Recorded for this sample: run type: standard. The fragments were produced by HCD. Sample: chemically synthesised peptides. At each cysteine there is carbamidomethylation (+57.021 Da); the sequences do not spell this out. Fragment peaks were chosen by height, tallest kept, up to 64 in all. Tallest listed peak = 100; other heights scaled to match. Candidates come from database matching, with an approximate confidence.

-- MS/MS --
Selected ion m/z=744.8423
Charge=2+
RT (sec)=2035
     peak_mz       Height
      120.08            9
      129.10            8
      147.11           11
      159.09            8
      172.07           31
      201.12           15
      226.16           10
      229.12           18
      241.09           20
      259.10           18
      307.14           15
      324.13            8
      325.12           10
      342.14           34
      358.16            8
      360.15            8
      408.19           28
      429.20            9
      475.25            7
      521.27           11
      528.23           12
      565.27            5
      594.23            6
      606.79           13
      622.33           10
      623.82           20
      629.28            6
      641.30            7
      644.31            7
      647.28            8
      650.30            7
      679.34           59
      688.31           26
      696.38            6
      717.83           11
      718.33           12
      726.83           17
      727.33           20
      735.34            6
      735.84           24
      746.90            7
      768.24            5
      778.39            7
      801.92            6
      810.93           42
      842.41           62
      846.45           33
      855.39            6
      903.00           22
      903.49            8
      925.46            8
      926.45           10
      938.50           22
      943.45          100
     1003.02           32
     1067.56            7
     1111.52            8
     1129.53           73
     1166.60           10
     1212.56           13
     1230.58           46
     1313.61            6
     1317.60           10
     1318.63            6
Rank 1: NGSTWTYGTLTCK, 0.99
Modified residues: only the fixed ones
Chemical formula: C64H97N17O22S
Mass error: -1.0 ppm
Observed mass: 1487.670 Da
Order not shown by the fragments: N1-G2
Fragment annotation:
y1-H2O+: 129.10
y1+: 147.11
imm W: 159.09
b2+: 172.07
b3-H2O+: 241.09
b3+: 259.10
y2+: 307.14
b4-H2O+: 342.14
b4+: 360.15
y3+: 408.19
y4+: 521.27
y9++: 565.27
y10-H2O++: 606.79
y5+: 622.33
b6+: 647.28
y11-H2O++: 650.30
y6+: 679.34
p-H2O++: 735.84
y7+: 842.41
y8+: 943.45
y9-H2O+: 1111.52
y9+: 1129.53
y10-H2O+: 1212.56
y10+: 1230.58
y11+: 1317.60